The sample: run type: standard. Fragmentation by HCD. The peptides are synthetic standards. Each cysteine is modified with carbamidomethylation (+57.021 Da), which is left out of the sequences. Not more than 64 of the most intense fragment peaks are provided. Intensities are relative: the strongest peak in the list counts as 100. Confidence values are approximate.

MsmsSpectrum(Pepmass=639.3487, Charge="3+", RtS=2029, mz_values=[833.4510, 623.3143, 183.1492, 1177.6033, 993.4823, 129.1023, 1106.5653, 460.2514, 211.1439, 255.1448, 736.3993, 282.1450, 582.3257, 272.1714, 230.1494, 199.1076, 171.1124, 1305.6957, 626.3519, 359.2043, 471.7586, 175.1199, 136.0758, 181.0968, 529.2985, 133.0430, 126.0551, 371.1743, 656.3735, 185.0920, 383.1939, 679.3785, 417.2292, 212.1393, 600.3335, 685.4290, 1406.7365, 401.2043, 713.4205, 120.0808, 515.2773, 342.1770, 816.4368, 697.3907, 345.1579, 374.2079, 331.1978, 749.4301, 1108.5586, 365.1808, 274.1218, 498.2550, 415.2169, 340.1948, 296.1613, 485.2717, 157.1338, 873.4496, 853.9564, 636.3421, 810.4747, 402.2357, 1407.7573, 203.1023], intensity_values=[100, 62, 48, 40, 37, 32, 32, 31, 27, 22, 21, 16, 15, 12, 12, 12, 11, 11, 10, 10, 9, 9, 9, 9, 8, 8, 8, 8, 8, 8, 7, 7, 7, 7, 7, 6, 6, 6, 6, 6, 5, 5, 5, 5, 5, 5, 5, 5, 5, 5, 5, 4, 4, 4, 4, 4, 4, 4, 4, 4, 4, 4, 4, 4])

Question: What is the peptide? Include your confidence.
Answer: IPPTTTKALCPLYTSPR
Probability correct: 0.99

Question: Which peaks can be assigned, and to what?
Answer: 133.0430 Imm-C(cam), 136.0758 Imm-Y, 171.1124 internal PT-CO, 175.1199 y1, 181.0968 internal PT-H2O, 183.1492 a2, 185.0920 internal SP, 199.1076 internal PT, 203.1023 internal TT, 211.1439 b2, 212.1393 internal TK-H2O, 230.1494 internal TK, 255.1448 y2-NH3, 272.1714 y2, 274.1218 internal LC, 296.1613 internal PPT, 331.1978 internal TTK, 342.1770 y3-NH3, 345.1579 internal ALC, 359.2043 y3, 371.1743 internal LCP, 374.2079 internal PLY, 401.2043 internal PTTT, 402.2357 internal TTKA, 417.2292 y7++, 460.2514 y4, 498.2550 internal PPTTT, 529.2985 internal PTTTK, 600.3335 internal PTTTKA, 623.3143 y5, 626.3519 internal PPTTTK, 736.3993 y6, 810.4747 b8, 833.4510 y7, 993.4823 y8, 1106.5653 y9, 1177.6033 y10, 1305.6957 y11, 1406.7365 y12

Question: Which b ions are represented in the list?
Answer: b2 and b8.

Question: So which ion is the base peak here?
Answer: mz=833.4510; ion=y7; description=the last 7 residues (PLYTSPR), charge 1+

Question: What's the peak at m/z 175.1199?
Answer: m/z 175.1199 = y1; the last residue (R), charge 1+.

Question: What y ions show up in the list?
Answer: y1, y2, y3, y4, y5, y6, y7, y8, y9, y10, y11 and y12.